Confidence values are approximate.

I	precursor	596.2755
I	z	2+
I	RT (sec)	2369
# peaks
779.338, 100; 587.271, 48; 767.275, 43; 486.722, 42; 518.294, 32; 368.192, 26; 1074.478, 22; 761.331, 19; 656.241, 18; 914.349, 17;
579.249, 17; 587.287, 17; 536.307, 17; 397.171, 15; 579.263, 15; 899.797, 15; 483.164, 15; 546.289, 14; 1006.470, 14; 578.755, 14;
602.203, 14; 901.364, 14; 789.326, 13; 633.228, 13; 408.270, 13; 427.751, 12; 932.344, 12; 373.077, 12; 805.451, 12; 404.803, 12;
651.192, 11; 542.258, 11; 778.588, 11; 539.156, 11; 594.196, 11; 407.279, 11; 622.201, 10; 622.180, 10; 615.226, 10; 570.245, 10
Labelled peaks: 536.307 -> y4; 779.338 -> y5; 1006.470 -> y7; 656.241 -> b5; 932.344 -> b7; 518.294 -> y4-H2O; 761.331 -> y5-H2O; 767.275 -> b6-H2O; 914.349 -> b7-H2O; 587.271 -> p-H2O 2+; 373.077 -> internal Y[Phospho]E; 633.228 -> internal LY[Phospho]EF
Proposed peptide: QGNLY[Phospho]EFLK 0.99
Mods: phosphorylation on Y5 | Chemical formula: C52H79N12O18P | Calculated monoisotopic mass: 1190.5373 Da | Precursor error: -0.7 ppm | Species: Homo sapiens | Observed mass: 1190.536 Da | Order not fixed by the main ion series: Q1-G2, N3-L4, E6-F7, L8-K9

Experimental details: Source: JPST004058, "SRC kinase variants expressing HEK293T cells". Source organism: Homo sapiens. Sample conditions: strain: HEK293T; material: cell lysate; extract: TiO2 phosphopeptide enrichment. The digesting enzyme was trypsin.